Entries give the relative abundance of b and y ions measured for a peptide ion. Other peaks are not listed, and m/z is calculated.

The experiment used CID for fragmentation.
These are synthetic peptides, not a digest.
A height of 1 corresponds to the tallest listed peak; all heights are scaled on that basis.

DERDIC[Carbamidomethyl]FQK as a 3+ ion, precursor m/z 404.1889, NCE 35
(147.113,0.12) <y(1)>;
(201.093,0.05) <b(3)(2+)>;
(211.624,0.03) <y(3)(2+)>;
(245.077,0.09) <b(2)>;
(258.606,0.38) <b(4)(2+)>;
(275.171,0.07) <y(2)>;
(291.639,0.69) <y(4)(2+)>;
(315.148,0.25) <b(5)(2+)>;
(348.181,0.16) <y(5)(2+)>;
(395.163,1.00) <b(6)(2+)>;
(422.240,0.76) <y(3)>;
(468.698,0.10) <b(7)(2+)>;
(483.745,0.64) <y(7)(2+)>;
(516.205,0.37) <b(4)>;
(532.727,0.19) <b(8)(2+)>;
(548.266,0.48) <y(8)(2+)>;
(582.270,0.81) <y(4)>;
(629.289,0.25) <b(5)>;
(695.354,0.14) <y(5)>;
(789.320,0.05) <b(6)>

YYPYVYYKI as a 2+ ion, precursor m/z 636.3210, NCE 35
(260.197,0.02) <y(2)>;
(327.134,0.32) <b(2)>;
(423.260,0.03) <y(3)>;
(424.187,0.01) <b(3)>;
(473.258,0.60) <y(7)(2+)>;
(554.789,0.03) <y(8)(2+)>;
(570.774,0.08) <b(8)(2+)>;
(586.324,0.07) <y(4)>;
(587.250,0.05) <b(4)>;
(685.392,0.03) <y(5)>;
(686.318,0.09) <b(5)>;
(848.455,0.02) <y(6)>;
(849.382,0.04) <b(6)>;
(945.508,1.00) <y(7)>;
(1012.445,0.06) <b(7)>;
(1140.540,0.05) <b(8)>

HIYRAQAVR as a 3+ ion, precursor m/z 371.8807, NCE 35
(175.119,0.04) <y(1)>;
(251.150,0.14) <b(2)>;
(285.661,0.02) <b(4)(2+)>;
(345.224,0.04) <y(3)>;
(350.714,0.05) <y(6)(2+)>;
(385.209,0.02) <b(6)(2+)>;
(414.214,0.02) <b(3)>;
(420.727,0.03) <b(7)(2+)>;
(432.246,0.86) <y(7)(2+)>;
(470.262,0.05) <b(8)(2+)>;
(473.283,0.02) <y(4)>;
(488.788,1.00) <y(8)(2+)>;
(544.320,0.02) <y(5)>

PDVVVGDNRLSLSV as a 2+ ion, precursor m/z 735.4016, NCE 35
(213.087,0.06) <b(2)>;
(312.155,0.26) <b(3)>;
(318.202,0.03) <y(3)>;
(405.234,0.03) <y(4)>;
(411.224,0.31) <b(4)>;
(476.746,0.04) <b(9)(2+)>;
(510.292,0.28) <b(5)>;
(518.318,0.05) <y(5)>;
(530.293,0.01) <y(10)(2+)>;
(533.288,0.06) <b(10)(2+)>;
(567.314,0.14) <b(6)>;
(576.804,0.17) <b(11)(2+)>;
(579.828,0.01) <y(11)(2+)>;
(629.362,0.05) <y(12)(2+)>;
(633.346,0.33) <b(12)(2+)>;
(674.420,0.06) <y(6)>;
(676.862,0.51) <b(13)(2+)>;
(682.341,0.18) <b(7)>;
(686.875,0.07) <y(13)(2+)>;
(788.462,0.25) <y(7)>;
(796.384,0.02) <b(8)>;
(903.489,0.13) <y(8)>;
(952.485,0.10) <b(9)>;
(960.511,1.00) <y(9)>;
(1059.579,0.70) <y(10)>;
(1065.569,0.21) <b(10)>;
(1152.601,0.15) <b(11)>;
(1158.648,0.21) <y(11)>;
(1257.716,0.05) <y(12)>;
(1265.685,0.08) <b(12)>

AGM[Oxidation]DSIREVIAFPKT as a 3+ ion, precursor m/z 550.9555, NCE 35
(248.160,0.04) <y(2)>;
(276.101,0.03) <b(3)>;
(338.705,0.09) <y(6)(2+)>;
(345.213,0.20) <y(3)>;
(374.176,0.06) <b(7)(2+)>;
(388.239,0.01) <y(7)(2+)>;
(391.128,0.04) <b(4)>;
(438.698,0.17) <b(8)(2+)>;
(452.761,0.04) <y(8)(2+)>;
(478.160,0.09) <b(5)>;
(488.232,1.00) <b(9)(2+)>;
(492.282,0.36) <y(4)>;
(530.811,0.19) <y(9)(2+)>;
(544.774,0.02) <b(10)(2+)>;
(563.319,0.53) <y(5)>;
(580.292,0.37) <b(11)(2+)>;
(587.353,0.10) <y(10)(2+)>;
(591.244,0.02) <b(6)>;
(630.869,0.14) <y(11)(2+)>;
(653.827,0.16) <b(12)(2+)>;
(676.403,0.70) <y(6)>;
(688.383,0.41) <y(12)(2+)>;
(702.353,0.06) <b(13)(2+)>;
(747.345,0.03) <b(7)>;
(761.900,0.27) <y(13)(2+)>;
(766.401,0.22) <b(14)(2+)>;
(775.471,0.04) <y(7)>;
(790.411,0.14) <y(14)(2+)>;
(876.388,0.11) <b(8)>;
(904.514,0.03) <y(8)>;
(975.456,0.17) <b(9)>;
(1088.541,0.01) <b(10)>;
(1159.578,0.01) <b(11)>;
(1306.646,0.02) <b(12)>

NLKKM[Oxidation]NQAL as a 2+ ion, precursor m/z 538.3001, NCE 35
(203.139,0.05) <y(2)>;
(228.134,0.40) <b(2)>;
(242.666,0.10) <b(4)(2+)>;
(356.229,0.10) <b(3)>;
(373.205,0.05) <b(6)(2+)>;
(424.737,1.00) <y(7)(2+)>;
(437.234,0.20) <b(7)(2+)>;
(445.241,0.10) <y(4)>;
(472.753,1.00) <b(8)(2+)>;
(481.279,0.85) <y(8)(2+)>;
(484.324,0.20) <b(4)>;
(592.276,0.10) <y(5)>;
(631.360,0.10) <b(5)>;
(720.371,0.75) <y(6)>;
(745.403,0.10) <b(6)>;
(848.466,0.60) <y(7)>